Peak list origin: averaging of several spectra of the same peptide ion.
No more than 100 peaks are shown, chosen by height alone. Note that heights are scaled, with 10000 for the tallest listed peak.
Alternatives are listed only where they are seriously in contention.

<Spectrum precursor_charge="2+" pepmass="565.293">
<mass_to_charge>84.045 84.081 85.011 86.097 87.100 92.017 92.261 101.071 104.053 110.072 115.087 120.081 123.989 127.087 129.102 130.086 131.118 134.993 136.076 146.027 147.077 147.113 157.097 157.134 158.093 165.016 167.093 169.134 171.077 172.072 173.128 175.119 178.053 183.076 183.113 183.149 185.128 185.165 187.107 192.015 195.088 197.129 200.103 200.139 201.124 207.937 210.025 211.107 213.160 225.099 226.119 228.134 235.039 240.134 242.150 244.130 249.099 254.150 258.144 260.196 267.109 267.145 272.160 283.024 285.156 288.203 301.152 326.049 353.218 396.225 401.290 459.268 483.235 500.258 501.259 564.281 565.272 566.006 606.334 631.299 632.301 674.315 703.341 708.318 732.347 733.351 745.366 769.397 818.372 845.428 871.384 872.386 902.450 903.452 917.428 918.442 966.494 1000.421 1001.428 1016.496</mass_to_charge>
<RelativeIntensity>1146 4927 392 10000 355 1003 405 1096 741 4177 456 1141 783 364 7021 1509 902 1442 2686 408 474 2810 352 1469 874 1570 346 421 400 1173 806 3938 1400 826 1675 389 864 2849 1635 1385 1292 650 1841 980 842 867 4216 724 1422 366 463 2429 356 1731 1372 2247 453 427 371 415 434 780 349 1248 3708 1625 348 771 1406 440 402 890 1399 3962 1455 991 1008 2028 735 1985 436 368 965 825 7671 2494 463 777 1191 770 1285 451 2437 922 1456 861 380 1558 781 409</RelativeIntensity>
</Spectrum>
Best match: LNGITMPNNR (prob. 99%)
Calculated mass: 1128.5710 Da
Intensity explained: 35%
Protein's organism: Escherichia coli
Stretches of unproven order: P7-N9
Peaks accounted for: L/I immonium 86.10, L/I immonium iso1 87.10, M immonium 104.05, y1-NH3+ 158.09, y1+ 175.12, a2+ 200.14, b2-NH3+ 211.11, b2+ 228.13, int. GIT-H2O 254.15, b3-H2O+ 267.15, int. GIT 272.16, b3+ 285.16, y4-NH3+ 483.24, y4+ 500.26, y4+ iso1 501.26, y5+ 631.30, y5+ iso1 632.30, y6+ 732.35, y6+ iso1 733.35, y7+ 845.43, y8+ 902.45, y8+ iso1 903.45, y9+ 1016.50

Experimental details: The sample was obtained from Escherichia coli. The spectra were recorded with HCD fragmentation.